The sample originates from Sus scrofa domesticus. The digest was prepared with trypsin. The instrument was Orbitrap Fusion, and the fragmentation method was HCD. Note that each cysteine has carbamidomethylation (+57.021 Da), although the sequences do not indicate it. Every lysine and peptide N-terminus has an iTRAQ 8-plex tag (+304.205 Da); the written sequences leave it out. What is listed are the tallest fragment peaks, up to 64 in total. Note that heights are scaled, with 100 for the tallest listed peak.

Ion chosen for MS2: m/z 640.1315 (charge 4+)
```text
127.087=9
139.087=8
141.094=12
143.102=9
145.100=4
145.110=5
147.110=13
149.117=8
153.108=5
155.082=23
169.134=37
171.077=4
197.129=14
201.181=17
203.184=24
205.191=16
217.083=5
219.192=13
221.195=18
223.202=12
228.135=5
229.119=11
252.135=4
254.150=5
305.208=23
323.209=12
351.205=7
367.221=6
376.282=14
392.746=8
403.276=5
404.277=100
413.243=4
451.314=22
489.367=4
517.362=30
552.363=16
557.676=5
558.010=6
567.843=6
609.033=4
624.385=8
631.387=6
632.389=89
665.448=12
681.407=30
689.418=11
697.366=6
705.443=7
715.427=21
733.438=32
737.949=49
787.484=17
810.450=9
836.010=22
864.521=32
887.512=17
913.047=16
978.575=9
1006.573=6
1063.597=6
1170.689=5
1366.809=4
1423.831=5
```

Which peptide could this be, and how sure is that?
{"VLDTPGPVLNLRPTDITK": 0.99}

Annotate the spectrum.
b1 at 404.277; b3 at 632.389; y10^2+ at 737.949; int(PV-28) at 169.134; b4 at 733.438; y13^2+ at 864.521; b2 at 517.362; y9^2+ at 681.407; int(PG) at 155.082; y12^2+ at 836.010; y1 at 451.314; b4-18 at 715.427; b6 at 887.512; y11^2+ at 787.484; y14^2+ at 913.047; y2 at 552.363; a1 at 376.282; int(PV) at 197.129; y3 at 665.448; int(LD) at 229.119; int(PG-28) at 127.087; y6 at 978.575; y8^2+ at 624.385; a4 at 705.443; int(PGPV) at 351.205; y7^2+ at 567.843; y12^3+ M+1 at 558.010; b11 at 1423.831; int(GPV) at 254.150; y12^3+ at 557.676; int(LN) at 228.135; int(DT) at 217.083; int(PGP) at 252.135; y14^3+ at 609.033; a2 at 489.367

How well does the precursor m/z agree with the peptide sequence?
Calculated m/z 640.1348 implies an error of -5.1 ppm.

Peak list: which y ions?
y1, y2, y3, y6, y7, y8, y9, y10, y11, y12, y13 and y14.

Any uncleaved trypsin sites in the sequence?
There are none.